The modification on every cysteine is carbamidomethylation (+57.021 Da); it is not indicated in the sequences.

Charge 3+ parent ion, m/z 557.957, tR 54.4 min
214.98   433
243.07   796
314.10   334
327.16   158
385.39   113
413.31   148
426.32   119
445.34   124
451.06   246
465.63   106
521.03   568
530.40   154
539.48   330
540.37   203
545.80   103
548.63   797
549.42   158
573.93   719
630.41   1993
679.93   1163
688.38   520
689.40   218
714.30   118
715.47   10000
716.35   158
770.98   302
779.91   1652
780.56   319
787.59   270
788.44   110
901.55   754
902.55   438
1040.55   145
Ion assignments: 573.93 y10^2+, 630.41 y11^2+ +L, 679.93 y12^2+ +V, 715.47 y13^2+ +A, 779.91 y14^2+ +E, 243.07 b2 +IE, 314.10 b3 +A, 770.98 y14-18^2+, 214.98 a2
Putative peptide: IEAVLSEAERSPNEK, probability 0.99
Modified residues: none; Bonds covered: 5 of 14; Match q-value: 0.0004; Protein: Transcription termination/antitermination protein NusA (nusA, A0A0H3K8E2); Position in protein: 158-172; Protein's organism: Staphylococcus aureus; Order taken from the database: S6-K15

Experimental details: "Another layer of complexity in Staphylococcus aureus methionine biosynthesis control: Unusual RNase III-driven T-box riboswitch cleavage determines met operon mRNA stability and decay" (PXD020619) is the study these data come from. Organism of origin: Staphylococcus aureus subsp. aureus str. Newman. Peptides were generated by digestion with trypsin. The data were collected using CID fragmentation. Fragment m/z values are accurate only to about 0.5.